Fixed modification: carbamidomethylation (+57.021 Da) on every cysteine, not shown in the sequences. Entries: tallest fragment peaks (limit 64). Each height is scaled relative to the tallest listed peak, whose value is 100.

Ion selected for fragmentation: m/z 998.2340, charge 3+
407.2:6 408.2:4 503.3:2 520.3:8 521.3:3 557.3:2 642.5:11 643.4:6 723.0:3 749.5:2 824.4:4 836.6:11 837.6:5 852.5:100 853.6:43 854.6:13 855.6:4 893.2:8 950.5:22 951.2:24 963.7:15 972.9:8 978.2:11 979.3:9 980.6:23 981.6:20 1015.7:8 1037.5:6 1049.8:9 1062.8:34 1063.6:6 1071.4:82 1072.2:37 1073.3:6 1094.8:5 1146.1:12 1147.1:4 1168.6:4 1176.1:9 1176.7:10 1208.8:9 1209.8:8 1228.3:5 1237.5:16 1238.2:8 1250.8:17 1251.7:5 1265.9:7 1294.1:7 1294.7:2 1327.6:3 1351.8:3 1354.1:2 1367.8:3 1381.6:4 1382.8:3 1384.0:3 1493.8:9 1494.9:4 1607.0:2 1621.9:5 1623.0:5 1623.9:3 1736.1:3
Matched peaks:
407.2  b3
520.3  b4
521.3  b4 M+1
642.5  y6
643.4  y6 M+1
836.6  b14^2+
852.5  y8
853.6  y8 M+1
893.2  b15^2+
950.5  b16^2+
980.6  y9
1037.5  b8
1071.4  b18^2+
1176.1  b20^2+
1208.8  y11
1209.8  y11 M+1
1228.3  y22-18^2+
1237.5  y22^2+
Proposed peptide: [Carbamyl]-HLILPEKYPPPTELLDLQPLPVSALR (prob. 35%)

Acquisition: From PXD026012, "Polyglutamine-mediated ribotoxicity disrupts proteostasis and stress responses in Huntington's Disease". The study's record names Homo sapiens and Mus musculus. The sample: method: CID, ion trap MS/MS peak list (MaxQuant). The digest was prepared with trypsin. Low-resolution MS/MS; allow 0.5 m/z on fragment masses.